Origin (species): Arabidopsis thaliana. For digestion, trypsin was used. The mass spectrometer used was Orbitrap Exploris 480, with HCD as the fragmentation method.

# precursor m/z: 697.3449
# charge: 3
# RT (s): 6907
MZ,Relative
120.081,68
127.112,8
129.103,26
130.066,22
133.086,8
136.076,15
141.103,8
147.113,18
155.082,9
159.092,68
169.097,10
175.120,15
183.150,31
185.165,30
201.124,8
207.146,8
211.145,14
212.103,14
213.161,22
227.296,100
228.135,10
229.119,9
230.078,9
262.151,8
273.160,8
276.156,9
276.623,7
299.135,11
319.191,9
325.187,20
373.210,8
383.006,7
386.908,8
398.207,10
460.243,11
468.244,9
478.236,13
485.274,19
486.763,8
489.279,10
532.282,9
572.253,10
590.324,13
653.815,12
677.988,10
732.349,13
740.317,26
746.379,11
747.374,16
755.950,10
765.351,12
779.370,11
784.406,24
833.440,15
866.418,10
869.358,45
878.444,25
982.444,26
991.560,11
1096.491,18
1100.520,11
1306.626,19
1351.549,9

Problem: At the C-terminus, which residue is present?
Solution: The residue is lysine (K).

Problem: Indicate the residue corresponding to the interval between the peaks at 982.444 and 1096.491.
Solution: Subtraction gives 114.047, which matches the residue mass of asparagine (N) (114.043).

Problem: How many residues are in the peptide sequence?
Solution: Number of residues: 19.

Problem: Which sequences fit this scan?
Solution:
1. VLSANPMAPLNIEC[+45.9877]LMAEK | very strong

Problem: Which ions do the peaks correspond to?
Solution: y1-H2O = 129.103; y1 = 147.113; a2 = 185.165; b2 = 213.161; y2 = 276.156; internal PLN = 325.187; b5-NH3 = 468.244; y4 = 478.236; b5 = 485.274; y11++ = 653.815; y6 = 740.317; b8 = 784.406; y7 = 869.358; y8 = 982.444; y9 = 1096.491; y11 = 1306.626